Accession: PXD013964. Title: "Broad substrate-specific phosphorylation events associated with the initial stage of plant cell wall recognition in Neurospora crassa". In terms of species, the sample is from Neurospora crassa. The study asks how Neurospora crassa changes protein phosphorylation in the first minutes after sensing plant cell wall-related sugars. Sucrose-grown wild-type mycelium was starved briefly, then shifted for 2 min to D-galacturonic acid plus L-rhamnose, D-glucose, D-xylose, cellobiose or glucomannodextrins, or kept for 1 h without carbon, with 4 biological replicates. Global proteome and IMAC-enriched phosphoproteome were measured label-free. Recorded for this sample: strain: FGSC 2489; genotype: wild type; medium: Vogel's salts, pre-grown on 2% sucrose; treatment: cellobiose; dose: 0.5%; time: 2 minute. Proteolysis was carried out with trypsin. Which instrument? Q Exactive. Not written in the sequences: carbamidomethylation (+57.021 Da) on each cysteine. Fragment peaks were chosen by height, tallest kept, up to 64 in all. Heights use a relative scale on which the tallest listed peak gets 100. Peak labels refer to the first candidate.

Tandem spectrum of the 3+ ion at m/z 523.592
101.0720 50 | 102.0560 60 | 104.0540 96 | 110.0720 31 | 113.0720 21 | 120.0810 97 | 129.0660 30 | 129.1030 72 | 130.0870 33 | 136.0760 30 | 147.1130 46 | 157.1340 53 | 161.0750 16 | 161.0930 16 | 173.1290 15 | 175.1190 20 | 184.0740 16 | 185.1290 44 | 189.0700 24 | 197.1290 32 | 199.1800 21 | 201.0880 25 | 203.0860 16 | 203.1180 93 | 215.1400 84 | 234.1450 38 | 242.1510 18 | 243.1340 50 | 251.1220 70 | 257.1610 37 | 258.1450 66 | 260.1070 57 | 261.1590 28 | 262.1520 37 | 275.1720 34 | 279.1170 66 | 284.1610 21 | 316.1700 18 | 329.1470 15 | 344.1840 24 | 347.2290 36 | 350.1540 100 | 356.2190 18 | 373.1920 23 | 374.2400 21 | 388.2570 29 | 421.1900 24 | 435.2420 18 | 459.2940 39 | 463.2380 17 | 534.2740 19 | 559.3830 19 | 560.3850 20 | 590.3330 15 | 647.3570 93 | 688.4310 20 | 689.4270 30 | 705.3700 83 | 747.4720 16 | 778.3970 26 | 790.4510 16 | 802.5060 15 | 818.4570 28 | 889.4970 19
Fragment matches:
147.1130	y1
275.1720	y2
388.2570	y3
459.2940	y4
590.3330	y5
647.3570	y6
778.3970	y7
279.1170	b2
350.1540	b3
463.2380	b4
534.2740	b5
129.1030	y1-H2O
130.0870	y1-NH3
257.1610	y2-H2O
258.1450	y2-NH3
251.1220	a2
435.2420	a4
260.1070	int. GMA
316.1700	int. MAI
329.1470	int. AEQ
373.1920	int. GMAL
101.0720	imm(Q)
102.0560	imm(E)
104.0540	imm(M)
120.0810	imm(F)
Proposed peptide: FMAIAEQMGMALQK - 99%
PTMs: none
Formula: C68H113N17O19S3
Theoretical neutral mass: 1567.7561 Da
Explained intensity: 51%
Backbone bonds with an ion: 11 of 13
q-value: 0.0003
Protein match: 5-oxoprolinase (NCU04569, V5INS7)
Protein positions: 787-800
Organism: Neurospora crassa
Neutral mass: 1567.754 Da
Residues the ladder does not order: F1-M2, E6-Q7